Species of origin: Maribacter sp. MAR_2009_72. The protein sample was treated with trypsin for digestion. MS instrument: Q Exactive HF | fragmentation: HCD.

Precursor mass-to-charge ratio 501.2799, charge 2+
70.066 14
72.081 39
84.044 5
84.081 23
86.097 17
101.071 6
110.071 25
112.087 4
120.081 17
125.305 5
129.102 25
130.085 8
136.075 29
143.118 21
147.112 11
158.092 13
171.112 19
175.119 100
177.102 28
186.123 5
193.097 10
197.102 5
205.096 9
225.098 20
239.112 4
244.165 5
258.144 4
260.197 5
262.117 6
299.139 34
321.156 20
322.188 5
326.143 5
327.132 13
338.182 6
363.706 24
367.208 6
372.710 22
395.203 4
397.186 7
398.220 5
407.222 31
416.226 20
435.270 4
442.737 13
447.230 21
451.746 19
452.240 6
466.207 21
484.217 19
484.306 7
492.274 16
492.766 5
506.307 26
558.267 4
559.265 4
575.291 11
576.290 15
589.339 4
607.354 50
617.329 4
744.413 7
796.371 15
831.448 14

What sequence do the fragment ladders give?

The precursor m/z of 501.2799 at charge 2+ translates to a neutral mass of 1000.545 Da.

y series (read from the C-terminus; start 19.018, water plus a proton):
y1 175.119: +156.101 = R
y2 322.188: +147.069 = F
y3 435.270: +113.082 = L/I
y4 506.307: +71.037 = A
y5 607.354: +101.047 = T
y6 744.413: +137.059 = H
y7 831.448: +87.035 = S
Last y ion to MH+: 170.10 = a gap, perhaps A + V, or G + L/I

b ladder, starting at 1.007 for a proton, read from the N-terminus:
b2 171.112: +170.105 = a gap, perhaps A + V, or G + L/I
b3 258.144: +87.032 = S
b4 395.203: +137.059 = H

From these steps alone: [gap 170.105]SHTALFR. I and L are not distinguished.

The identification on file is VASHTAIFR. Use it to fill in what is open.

- VA: calculated 170.106, observed 170.105
Whole peptide: calculated 1000.545 Da, measured 1000.545.

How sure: secure, 99%
Labelled peaks:
Imm-V 72.081
Imm-L/I 86.097
Imm-H 110.071
Imm-R-NH3 112.087
Imm-F 120.081
a2+ 143.118
y1-NH3+ 158.092
b2+ 171.112
y1+ 175.119
SH-CO internal 197.102
SH internal 225.098
HT internal 239.112
b3+ 258.144
y2+ 322.188
SHT internal 326.143
y6-H2O++ 363.706
a4+ 367.208
y6++ 372.710
b4+ 395.203
y7-H2O++ 407.222
y7++ 416.226
y3+ 435.270
y8-H2O++ 442.737
y8++ 451.746
precursor-H2O++ 492.274
precursor-NH3++ 492.766
y4+ 506.307
y5-H2O+ 589.339
y5+ 607.354
y6+ 744.413
y7+ 831.448